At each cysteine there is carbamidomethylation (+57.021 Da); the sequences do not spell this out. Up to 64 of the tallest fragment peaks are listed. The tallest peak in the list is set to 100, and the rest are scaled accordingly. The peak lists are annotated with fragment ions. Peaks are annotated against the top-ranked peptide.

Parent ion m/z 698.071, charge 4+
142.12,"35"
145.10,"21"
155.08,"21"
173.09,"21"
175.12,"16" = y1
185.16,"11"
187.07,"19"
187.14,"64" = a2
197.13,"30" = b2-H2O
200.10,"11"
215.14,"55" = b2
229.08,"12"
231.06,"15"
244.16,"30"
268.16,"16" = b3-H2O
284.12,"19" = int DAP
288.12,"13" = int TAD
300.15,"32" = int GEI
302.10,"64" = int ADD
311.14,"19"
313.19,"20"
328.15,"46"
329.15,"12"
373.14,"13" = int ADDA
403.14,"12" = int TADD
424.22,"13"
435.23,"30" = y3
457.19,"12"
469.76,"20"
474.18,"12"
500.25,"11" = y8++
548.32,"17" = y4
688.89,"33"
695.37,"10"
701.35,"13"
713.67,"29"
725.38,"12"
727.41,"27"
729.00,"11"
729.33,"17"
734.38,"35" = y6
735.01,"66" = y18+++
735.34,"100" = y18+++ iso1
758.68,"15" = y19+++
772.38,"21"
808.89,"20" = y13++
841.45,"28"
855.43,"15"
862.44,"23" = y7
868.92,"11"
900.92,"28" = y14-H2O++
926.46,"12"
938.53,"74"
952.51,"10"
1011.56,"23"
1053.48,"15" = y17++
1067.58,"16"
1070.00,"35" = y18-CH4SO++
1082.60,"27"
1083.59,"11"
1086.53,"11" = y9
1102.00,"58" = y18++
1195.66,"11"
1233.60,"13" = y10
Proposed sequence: ITADDAPGETW[Oxidation]HM[Oxidation]VFSHQGEIPYR (tentative); ITADDAP[Oxidation]GETWHM[Oxidation]VFSHQGEIPYR (doubtful); ITADDAPGETW[Oxidation]H[Oxidation]MVFSHQGEIPYR (doubtful)
Neutral mass: 2788.255 Da

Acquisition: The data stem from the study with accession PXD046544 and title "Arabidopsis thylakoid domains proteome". Organism(s): Arabidopsis thaliana. Sample conditions: strain: Col-0; genotype: wild type; material: thylakoid stroma lamellae fraction. Protein digestion was performed with trypsin. Mass spectrometer: Q Exactive. Fragmentation method: HCD.